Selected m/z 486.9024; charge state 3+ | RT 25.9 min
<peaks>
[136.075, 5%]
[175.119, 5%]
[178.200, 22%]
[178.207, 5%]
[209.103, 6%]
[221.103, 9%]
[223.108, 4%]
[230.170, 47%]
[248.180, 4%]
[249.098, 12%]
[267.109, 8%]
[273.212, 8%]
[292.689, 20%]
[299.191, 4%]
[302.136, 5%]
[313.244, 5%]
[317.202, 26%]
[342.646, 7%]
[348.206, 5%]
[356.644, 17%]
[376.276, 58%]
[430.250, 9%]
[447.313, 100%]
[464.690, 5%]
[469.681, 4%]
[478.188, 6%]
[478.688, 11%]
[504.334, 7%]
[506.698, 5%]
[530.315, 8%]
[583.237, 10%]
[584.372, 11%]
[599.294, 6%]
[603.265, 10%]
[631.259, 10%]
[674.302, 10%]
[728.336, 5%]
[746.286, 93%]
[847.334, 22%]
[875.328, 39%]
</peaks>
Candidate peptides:
  (+229.16)-C(+47.98)SYDEHAK(+229.16): 85%
Modifications: a TMT 6/10/11-plex tag on the N-terminus, trioxidation on C1 and a TMT 6/10/11-plex tag on K8; Formula: C55[13C]8H97N13[15N]2O22S; Error: -0.6 ppm; Matched intensity: 69%; Cleavages seen: 5 of 7; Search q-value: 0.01; Protein: Albumin (Alb, P07724); Protein's organism: Mus musculus; Precursor neutral mass: 1457.685 Da; Stretches of unproven order: C1-Y3
Assigned peaks:
- 136.075: imm Y
- 209.103: int. HA
- 230.170: tag ion
- 249.098: int. EH-H2O
- 267.109: int. EH
- 292.689: y3++
- 348.206: y4-H2O++
- 376.276: y1
- 447.313: y2
- 506.698: b6++
- 584.372: y3
- 603.265: a3
- 631.259: b3
- 746.286: b4
- 847.334: a5
- 875.328: b5

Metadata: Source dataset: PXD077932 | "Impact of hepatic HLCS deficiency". Taxon: Mus musculus. Experimental condition: run type: fraction series; material: liver; genotype: Hlcs floxed; time: 24 h fasted; tmt mix: eGFP-injected control and iCre-injected Hlcs liver knockout; fraction: 9. The sample was digested using trypsin. The instrument in this experiment was Orbitrap Fusion Lumos; ions were fragmented by HCD.